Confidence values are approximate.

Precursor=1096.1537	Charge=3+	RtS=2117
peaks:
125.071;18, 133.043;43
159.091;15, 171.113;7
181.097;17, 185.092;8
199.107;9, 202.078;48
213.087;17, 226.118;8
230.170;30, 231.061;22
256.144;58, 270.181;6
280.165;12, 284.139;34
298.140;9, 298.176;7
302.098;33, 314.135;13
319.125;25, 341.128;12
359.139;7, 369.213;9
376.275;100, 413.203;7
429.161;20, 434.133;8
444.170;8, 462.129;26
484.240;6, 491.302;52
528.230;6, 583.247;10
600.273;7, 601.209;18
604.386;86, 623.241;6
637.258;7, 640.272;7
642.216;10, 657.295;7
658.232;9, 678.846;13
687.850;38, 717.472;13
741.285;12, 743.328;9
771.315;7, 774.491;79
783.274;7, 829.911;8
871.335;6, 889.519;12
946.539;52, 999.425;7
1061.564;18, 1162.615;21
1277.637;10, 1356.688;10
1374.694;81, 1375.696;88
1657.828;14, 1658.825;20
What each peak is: 376.275: y1 +K[TMT6plex], 491.302: y2 +D, 604.386: y3 +L, 717.472: y4 +I, 774.491: y5 +G, 889.519: y6 +D, 946.539: y7 +G, 1061.564: y8 +D, 1162.615: y9 +T, 1277.637: y10 +D, 1374.694: y11 +P, 687.850: y11^2, 1657.828: y13 +PW, 231.061: b2 +DD, 302.098: b3 +A, 462.129: b4 +C[Carbamidomethyl], 1356.688: y11-H2O, 678.846: y11-H2O^2, 642.216: b6-H2O, 741.285: b7-H2O, 434.133: a4, 171.113: int(VA), 181.097: int(PT-H2O), 185.092: int(PD-CO), 199.107: int(PT), 213.087: int(PD), 226.118: int(AGP), 256.144: int(PW-CO), 280.165: int(PTV-H2O), 284.139: int(PW), 298.140: int(PAE), 298.176: int(PTV), 314.135: int(PDT), 341.128: int(C[Carbamidomethyl]PT-H2O), 359.139: int(C[Carbamidomethyl]PT), 369.213: int(PTVA), 429.161: int(PDTD), 444.170: int(C[Carbamidomethyl]PW), 583.247: int(PAENNG), 601.209: int(PDTDGD), 133.043: imm(C(cam)), 159.091: imm(W), 230.170: cleaved tag, 1375.696: y11 iso1, 1658.825: y13 iso1
Possible sequences:
#1 DDAC[Carbamidomethyl]PTVAGPAENNGC[Carbamidomethyl]PWPDTDGDGILDK[TMT6plex]: firm, 99%
PTMs: carbamidomethylation on C4, carbamidomethylation on C16 and a TMT 6/10/11-plex tag on K29
Molecular formula: C134[13C]4H209N36[15N]O52S2
Monoisotopic mass: 3285.4393 Da
Precursor mass error: -0.0 ppm
Explained intensity: 85%
Bond coverage: 15 of 28
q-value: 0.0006
Stretches of unproven order: P5-C16, P17-W18

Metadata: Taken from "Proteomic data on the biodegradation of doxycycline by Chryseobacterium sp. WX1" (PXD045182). The sample under study is from Chryseobacterium sp. P567. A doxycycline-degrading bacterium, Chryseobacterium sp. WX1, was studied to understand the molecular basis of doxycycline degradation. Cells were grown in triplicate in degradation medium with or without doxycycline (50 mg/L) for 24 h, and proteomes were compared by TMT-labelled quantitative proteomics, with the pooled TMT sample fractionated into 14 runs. Digested with trypsin. MS instrument: Orbitrap Exploris 480 | fragmentation: HCD.